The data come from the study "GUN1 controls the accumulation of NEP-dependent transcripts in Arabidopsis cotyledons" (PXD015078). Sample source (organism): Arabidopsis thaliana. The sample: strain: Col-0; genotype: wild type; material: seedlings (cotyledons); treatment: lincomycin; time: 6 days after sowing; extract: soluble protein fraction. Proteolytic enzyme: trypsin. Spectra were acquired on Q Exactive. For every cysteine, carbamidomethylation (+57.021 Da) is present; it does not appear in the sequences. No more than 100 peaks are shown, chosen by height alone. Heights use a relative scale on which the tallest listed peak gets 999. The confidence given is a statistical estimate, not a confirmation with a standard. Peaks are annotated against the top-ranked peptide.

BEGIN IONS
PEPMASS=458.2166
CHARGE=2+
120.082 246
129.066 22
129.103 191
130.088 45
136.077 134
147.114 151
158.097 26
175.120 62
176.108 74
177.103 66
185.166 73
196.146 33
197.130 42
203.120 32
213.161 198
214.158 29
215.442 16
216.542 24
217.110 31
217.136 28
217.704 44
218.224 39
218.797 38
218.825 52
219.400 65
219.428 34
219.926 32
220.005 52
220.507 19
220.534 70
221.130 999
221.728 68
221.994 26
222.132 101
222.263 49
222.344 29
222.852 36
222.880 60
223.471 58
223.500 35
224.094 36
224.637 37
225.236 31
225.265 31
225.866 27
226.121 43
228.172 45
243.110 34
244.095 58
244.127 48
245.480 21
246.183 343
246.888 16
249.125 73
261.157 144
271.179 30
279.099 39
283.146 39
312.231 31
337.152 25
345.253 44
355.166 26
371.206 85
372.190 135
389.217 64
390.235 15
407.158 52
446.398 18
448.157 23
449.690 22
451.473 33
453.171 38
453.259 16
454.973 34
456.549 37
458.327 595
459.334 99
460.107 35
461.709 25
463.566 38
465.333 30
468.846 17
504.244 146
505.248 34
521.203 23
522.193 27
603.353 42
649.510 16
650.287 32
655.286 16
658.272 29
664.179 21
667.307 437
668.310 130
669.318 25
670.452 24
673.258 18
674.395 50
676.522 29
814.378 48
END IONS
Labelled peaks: 147.114 is y1 +K, 261.157 is y2 +N, 389.217 is y3 +Q, 504.244 is y4 +D, 667.307 is y5 +Y, 814.378 is y6 +F, 249.125 is b2 +TF, 129.103 is y1-H2O, 130.088 is y1-NH3, 371.206 is y3-H2O, 372.190 is y3-NH3, 650.287 is y5-NH3, 221.130 is a2, 243.110 is internal QN, 244.095 is internal DQ, 279.099 is internal YD, 407.158 is internal YDQ, 521.203 is internal YDQN, 120.082 is Imm-F, 136.077 is Imm-Y, 222.132 is a2 13C, 505.248 is y4 13C, 668.310 is y5 13C, 669.318 is y5 13C2
Possible sequences:
  TFYDQNK, probability 0.99
Modified residues: none
Chemical formula: C41H58N10O14
Cleavages seen: 6 of 6
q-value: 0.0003
Observed mass: 914.419 Da